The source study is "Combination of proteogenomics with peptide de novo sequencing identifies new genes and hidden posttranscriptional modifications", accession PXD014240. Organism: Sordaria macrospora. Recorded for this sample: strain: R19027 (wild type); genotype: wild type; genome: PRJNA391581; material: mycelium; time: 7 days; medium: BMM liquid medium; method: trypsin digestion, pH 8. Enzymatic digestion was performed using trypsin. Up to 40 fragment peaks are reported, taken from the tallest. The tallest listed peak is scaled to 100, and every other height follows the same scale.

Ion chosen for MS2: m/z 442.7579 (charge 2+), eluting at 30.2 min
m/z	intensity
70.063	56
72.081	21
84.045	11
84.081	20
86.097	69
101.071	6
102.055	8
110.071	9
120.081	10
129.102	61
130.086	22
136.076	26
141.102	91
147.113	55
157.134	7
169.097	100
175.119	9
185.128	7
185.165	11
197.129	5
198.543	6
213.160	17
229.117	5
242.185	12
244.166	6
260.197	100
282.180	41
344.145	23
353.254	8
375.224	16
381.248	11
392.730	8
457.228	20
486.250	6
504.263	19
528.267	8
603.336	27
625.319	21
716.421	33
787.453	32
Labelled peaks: 147.113 (y1 +K), 260.197 (y2 +I), 375.224 (y3 +D), 504.263 (y4 +E), 603.336 (y5 +V), 716.421 (y6 +L), 787.453 (y7 +A), 169.097 (b2 +PA), 282.180 (b3 +L), 381.248 (b4 +V), 625.319 (b6 +ED), 129.102 (y1-H2O), 130.086 (y1-NH3), 242.185 (y2-H2O), 486.250 (y4-H2O), 141.102 (a2), 353.254 (a4), 157.134 (int(AL-CO)), 185.128 (int(AL)), 185.165 (int(LV-CO)), 213.160 (int(LV)), 229.117 (int(VE)), 344.145 (int(VED)), 457.228 (int(LVED)), 70.063 (Imm-P), 72.081 (Imm-V), 84.045 (Imm-E-H2O), 84.081 (Imm-K-NH3), 86.097 (Imm-L/I), 102.055 (Imm-E)
Proposed sequence: PALVEDIK [99%]
Modifications: none | Formula: C40H69N9O13 | Monoisotopic mass: 883.5015 Da | Precursor error: -0.3 ppm | Explained intensity: 91% | Backbone bonds with an ion: 7 of 7 | Protein match: acetyl-CoA C-acyltransferase (SMACR_03432, A0A8S8ZM99) | Location: 76-83 | Measured neutral mass: 883.501 Da